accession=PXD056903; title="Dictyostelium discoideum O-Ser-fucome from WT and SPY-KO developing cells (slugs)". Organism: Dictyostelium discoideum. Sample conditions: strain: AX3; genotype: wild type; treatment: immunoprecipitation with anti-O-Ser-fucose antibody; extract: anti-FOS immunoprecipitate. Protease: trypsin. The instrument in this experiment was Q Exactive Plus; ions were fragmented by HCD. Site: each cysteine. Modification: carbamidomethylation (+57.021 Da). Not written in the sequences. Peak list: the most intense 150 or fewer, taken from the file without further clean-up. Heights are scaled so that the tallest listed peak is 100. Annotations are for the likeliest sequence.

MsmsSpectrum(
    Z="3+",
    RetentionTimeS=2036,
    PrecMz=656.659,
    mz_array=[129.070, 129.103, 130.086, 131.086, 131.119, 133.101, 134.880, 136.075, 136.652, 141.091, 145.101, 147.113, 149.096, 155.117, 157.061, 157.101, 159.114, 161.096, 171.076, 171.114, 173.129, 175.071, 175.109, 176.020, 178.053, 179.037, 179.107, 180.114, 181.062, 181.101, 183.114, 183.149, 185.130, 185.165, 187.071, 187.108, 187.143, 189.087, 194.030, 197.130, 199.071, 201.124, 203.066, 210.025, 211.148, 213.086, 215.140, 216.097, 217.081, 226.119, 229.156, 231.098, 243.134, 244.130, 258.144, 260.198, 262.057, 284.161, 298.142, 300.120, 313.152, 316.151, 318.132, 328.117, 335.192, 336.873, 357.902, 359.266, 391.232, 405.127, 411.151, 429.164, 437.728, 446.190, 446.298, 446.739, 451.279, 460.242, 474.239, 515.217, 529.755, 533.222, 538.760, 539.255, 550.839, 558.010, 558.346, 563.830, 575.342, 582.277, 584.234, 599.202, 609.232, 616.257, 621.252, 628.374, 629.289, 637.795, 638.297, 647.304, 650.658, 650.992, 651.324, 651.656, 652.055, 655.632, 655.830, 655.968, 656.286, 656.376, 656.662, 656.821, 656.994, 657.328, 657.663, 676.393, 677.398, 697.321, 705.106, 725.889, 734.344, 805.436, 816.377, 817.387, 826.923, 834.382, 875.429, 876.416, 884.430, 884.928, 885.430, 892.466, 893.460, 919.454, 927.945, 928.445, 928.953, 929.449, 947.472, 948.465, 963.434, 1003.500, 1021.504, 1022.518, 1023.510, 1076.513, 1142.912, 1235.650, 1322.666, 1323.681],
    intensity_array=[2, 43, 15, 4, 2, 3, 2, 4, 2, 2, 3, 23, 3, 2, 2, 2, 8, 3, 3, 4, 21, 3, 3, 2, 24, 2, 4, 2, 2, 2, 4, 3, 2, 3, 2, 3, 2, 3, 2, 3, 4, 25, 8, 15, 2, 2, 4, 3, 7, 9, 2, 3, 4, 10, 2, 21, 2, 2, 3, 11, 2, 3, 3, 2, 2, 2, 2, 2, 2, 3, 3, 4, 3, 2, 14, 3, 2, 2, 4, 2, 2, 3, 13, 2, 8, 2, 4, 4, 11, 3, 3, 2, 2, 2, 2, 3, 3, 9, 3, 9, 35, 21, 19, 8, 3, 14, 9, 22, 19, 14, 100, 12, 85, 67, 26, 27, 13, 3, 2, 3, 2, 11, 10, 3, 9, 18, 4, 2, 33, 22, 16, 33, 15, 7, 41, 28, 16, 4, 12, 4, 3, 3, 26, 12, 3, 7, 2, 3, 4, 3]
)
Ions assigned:
  147.113 y1+ +K
  260.198 y2+ +L
  359.266 y3+ +V
  446.298 y4+ +S
  575.342 y5+ +E
  676.393 y6+ +T
  805.436 y7+ +E
  892.466 y8+ +S
  446.739 y8++
  1021.504 y9+ +E
  1235.650 y11+ +TI
  1322.666 y12+ +S
  725.889 y13++ +K
  826.923 y15++ +SD
  884.430 y16++ +D
  927.945 y17++ +S
  201.124 b2+ +IS
  316.151 b3+ +D
  834.382 b8+
  947.472 b9+ +I
  474.239 b9++
  1076.513 b10+ +E
  538.760 b10++
  582.277 b11++ +S
  697.321 b13++ +ET
  129.103 y1-H2O+
  130.086 y1-NH3+
  215.140 y4-NH3++
  875.429 y8-NH3+
  437.728 y8-H2O++
  1003.500 y9-H2O+
  183.114 b2-H2O+
  298.142 b3-H2O+
  816.377 b8-H2O+
  529.755 b10-H2O++
  637.795 b12-H2O++
  173.129 a2+
  650.658 p-H2O+++
  656.662 p+++
  159.114 internal SV-CO
  171.076 internal ST-H2O
  175.071 internal SD-CO
  187.108 internal SV
  189.087 internal ST
  199.071 internal ES-H2O
  203.066 internal SD
  213.086 internal ET-H2O
  217.081 internal ES
  231.098 internal ET
  243.134 internal IE
  244.130 internal DK
  300.120 internal SET-H2O
  318.132 internal SET
  405.127 internal SDSD
  446.190 internal DSDK
  638.297 b12-H2O++ M+1
  650.992 p-H2O+++ M+1
  651.324 p-H2O+++ M+2
  651.656 p-H2O+++ M+3
  656.994 p+++ M+1
  657.328 p+++ M+2
  657.663 p+++ M+3
  677.398 y6+ M+1
  817.387 b8-H2O+ M+1
  884.928 y16++ M+1
  885.430 y16++ M+2
  928.445 y17++ M+1
  928.953 y17++ M+2
  929.449 y17++ M+3
  1323.681 y12+ M+1
Candidates:
* ISDSDKSTIESETESVLK [confident, 99%]
Molecular formula: C81H138N20O36; Bonds covered: 16 of 17; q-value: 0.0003; Protein match: Heat shock cognate 70 kDa protein 1 (hspB, P36415); Residues: 560-577; Residues whose order the peaks leave open: S4-D5